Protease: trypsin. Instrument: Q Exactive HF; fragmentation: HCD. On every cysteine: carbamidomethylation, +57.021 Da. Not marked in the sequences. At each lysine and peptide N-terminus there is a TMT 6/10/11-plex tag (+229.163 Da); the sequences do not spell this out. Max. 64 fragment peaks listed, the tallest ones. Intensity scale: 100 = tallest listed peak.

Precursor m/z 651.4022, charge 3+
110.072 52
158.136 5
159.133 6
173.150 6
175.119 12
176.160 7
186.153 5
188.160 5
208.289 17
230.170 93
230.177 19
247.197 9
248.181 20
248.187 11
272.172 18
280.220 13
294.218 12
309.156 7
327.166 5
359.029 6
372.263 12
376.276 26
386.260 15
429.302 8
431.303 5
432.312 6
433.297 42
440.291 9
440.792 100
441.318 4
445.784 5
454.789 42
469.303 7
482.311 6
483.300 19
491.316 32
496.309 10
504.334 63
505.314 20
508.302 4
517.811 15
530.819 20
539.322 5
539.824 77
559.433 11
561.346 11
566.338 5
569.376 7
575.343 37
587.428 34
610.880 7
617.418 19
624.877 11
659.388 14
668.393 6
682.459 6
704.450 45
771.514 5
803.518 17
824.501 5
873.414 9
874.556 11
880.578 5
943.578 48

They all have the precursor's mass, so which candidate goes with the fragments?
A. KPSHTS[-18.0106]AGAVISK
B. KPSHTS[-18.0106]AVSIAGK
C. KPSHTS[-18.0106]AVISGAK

KPSHTS[-18.0106]AVSIAGK, option B. The number of matched b and y ions is 12 for A, 18 for B and 15 for C.

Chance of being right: 0.90
Annotated peaks: 230.170 tag ion | 539.824 b6^2 | 504.334 y3 | 110.072 Imm-H | 943.578 y8 | 704.450 y5 | 454.789 b4^2 | 433.297 y2 | 575.343 b7^2 | 587.428 b1 | 376.276 y1 | 505.314 b5^2 | 530.819 b6-H2O^2 | 617.418 y4 | 803.518 y6 | 386.260 b3^2 | 659.388 b9-H2O^2 | 294.218 b1^2 | 624.877 b8^2 | 559.433 a1 | 874.556 y7 | 496.309 b5-H2O^2 | 668.393 b9^2 | 445.784 b4-H2O^2 | 566.338 b7-H2O^2 | 771.514 b3 | 327.166 internal-S[-18.0106]AVS